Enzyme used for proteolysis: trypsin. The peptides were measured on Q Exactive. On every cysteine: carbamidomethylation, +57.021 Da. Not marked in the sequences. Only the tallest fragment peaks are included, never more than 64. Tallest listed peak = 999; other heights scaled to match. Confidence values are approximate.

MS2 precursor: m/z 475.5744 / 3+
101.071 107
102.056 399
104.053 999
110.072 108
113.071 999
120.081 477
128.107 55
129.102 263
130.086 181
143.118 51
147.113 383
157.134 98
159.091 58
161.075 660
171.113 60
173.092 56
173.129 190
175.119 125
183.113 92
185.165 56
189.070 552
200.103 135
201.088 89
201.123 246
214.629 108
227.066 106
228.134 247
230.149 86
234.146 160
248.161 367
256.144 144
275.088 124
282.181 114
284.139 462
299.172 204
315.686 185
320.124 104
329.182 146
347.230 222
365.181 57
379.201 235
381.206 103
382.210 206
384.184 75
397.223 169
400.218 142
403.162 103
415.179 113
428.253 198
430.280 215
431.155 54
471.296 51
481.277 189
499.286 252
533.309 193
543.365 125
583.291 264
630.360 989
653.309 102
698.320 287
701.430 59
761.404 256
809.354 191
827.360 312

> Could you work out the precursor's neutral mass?
The calculation (m/z − 1.00728) × 3 returns 1423.701 Da.

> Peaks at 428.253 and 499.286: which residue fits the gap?
The match is alanine (A): gap 71.033, residue mass 71.037.

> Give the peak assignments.
147.113  y1 +K
248.161  y2 +T
379.201  y3 +M
583.291  y5 +GF
698.320  y6 +D
827.360  y7 +E
201.123  b2 +VT
428.253  b4 +VQ
499.286  b5 +A
129.102  y1-H2O
130.086  y1-NH3
230.149  y2-H2O
809.354  y7-H2O
183.113  b2-H2O
282.181  b3-H2O
481.277  b5-H2O
173.129  a2
471.296  a5
299.172  int(VQA)
320.124  int(DGF)
329.182  int(TVQ)
400.218  int(TVQA)
415.179  int(AVED)
101.071  Imm-Q
102.056  Imm-E
104.053  Imm-M
120.081  Imm-F

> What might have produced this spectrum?
VTVQAVEDGFMTK
Certainty: near certain
Lower-ranked matches: n/a
Probably co-isolated: GMMPWISK, 2+, precursor 475.24. Ions: b2 189.070, y2 234.146, y3 347.230, y4 533.309, y5 630.360, y6 761.404